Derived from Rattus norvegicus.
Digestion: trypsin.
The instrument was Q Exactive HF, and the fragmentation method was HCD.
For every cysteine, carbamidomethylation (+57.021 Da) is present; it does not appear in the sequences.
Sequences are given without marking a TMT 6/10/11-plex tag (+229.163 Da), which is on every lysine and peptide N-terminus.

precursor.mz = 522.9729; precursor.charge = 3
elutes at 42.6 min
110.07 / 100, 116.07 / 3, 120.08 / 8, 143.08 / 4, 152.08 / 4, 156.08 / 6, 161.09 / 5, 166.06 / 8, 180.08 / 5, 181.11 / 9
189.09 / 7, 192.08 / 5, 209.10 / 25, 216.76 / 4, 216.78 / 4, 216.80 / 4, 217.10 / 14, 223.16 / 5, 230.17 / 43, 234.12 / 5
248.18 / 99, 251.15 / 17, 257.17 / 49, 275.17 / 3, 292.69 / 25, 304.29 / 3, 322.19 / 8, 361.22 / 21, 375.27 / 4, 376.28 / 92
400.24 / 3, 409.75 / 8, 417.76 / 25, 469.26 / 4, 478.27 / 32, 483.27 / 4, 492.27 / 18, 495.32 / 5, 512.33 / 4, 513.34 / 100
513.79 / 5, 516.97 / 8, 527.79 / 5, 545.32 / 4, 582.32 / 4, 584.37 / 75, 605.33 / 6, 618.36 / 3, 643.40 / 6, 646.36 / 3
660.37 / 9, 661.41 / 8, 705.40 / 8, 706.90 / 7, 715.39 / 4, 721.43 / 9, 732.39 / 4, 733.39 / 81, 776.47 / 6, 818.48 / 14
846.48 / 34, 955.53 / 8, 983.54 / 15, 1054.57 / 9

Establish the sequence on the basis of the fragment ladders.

Precursor: m/z 522.9729; charge: 3+; neutral mass: 1565.897 Da.

The y ions, taken from the C-terminus, build up from water plus a proton (19.018):
y1 376.28: +357.26 = K(+229.16)
y2 513.34: +137.06 = H
y3 584.37: +71.03 = A
y4 721.43: +137.06 = H
Going from the last y ion to the whole peptide (MH+): 845.47 = a gap (residues unknown)

b ions read from the N-terminal end; the starting point is a proton (1.007):
b 618.36: +617.35 = a gap (residues unknown)
b 733.39: +115.03 = D
b 846.48: +113.09 = L/I
b 983.54: +137.06 = H
b 1054.57: +71.03 = A
Between the last b ion and the whole peptide (MH+ - H2O): 494.32 = a mass that would fit H + K(+229.16)

So far the sequence reads <617.35>DLHAHK, with masses in place of the unread parts. I and L are not distinguished.

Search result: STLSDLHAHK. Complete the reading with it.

[TMT6plex]-STLS weighs 617.359, for the gap of 617.35.
Its calculated mass is 1565.893 Da, and the precursor gives 1565.897.

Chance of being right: 99%
Peak annotations:
110.07	H immonium
181.11	internal HA-CO
209.10	internal HA
223.16	internal LH-CO
230.17	tag ion
251.15	internal LH
257.17	y2(2+)
292.69	y3(2+)
322.19	internal LHA
361.22	y4(2+)
376.28	y1
400.24	b2-H2O
417.76	y5(2+)
483.27	b7-H2O(2+)
492.27	b7(2+)
495.32	y2-H2O
513.34	y2
516.97	precursor-H2O(3+)
527.79	b8(2+)
584.37	y3
618.36	b4
705.40	a5
715.39	b5-H2O
721.43	y4
733.39	b5
818.48	a6
846.48	b6
983.54	b7
1054.57	b8